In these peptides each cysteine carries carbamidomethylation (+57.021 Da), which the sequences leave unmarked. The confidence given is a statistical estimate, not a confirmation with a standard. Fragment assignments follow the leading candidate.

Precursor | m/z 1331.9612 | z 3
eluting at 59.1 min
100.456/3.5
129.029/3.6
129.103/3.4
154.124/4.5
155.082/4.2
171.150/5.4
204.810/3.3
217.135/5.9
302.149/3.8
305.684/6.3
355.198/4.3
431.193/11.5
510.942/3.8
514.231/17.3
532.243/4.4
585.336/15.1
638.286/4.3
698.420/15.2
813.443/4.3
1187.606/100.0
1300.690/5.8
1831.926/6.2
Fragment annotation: y10 at 1187.61 | y6 at 698.42 | y5 at 585.34 | int(PGFE) at 431.19 | y16 at 1831.93 | y11 at 1300.69 | int(PGFET) at 532.24 | b4-H2O at 355.20 | y7 at 813.44 | int(GP) at 155.08 | int(FGP) at 302.15
Peptide matches:
1. TLSAISSSTDPTSYDGFGPFMPGFETIPYNDLPALER	about even
Neutral mass: 3992.862 Da

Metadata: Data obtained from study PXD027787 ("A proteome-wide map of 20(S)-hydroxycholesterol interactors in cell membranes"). Sample source (organism): Mus musculus. Conditions of this sample: strain: NIH3T3; material: cell lysate; extract: biotinylated 20(S)-hydroxycholesterol probe pulldown. The peptides result from digestion with trypsin. Peptides were fragmented with HCD.